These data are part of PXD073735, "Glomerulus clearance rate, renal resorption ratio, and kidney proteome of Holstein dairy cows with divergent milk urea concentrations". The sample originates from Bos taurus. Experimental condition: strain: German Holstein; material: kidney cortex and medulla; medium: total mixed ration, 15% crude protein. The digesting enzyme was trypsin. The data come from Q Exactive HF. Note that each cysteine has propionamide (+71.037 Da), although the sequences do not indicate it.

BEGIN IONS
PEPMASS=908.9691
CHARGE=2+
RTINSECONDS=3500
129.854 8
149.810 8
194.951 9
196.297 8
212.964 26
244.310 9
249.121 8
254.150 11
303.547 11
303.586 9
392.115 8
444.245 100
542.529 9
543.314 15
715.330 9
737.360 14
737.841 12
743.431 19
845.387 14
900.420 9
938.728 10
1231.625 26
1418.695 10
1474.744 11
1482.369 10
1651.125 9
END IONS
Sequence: LTGAGWGGCTVSIVPAEK - 0.90
Monoisotopic mass: 1815.9189 Da
Mass error: +2.6 ppm
Explained intensity: 46%
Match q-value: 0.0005
Neutral mass: 1815.924 Da
Stretches of unproven order: L1-A4, G5-W6, G7-V11, S12-I13, P15-K18
Ions assigned: b3-H2O 254.15; y4 444.25; y5 543.31; y7 743.43; y12 1231.63; y14 1474.74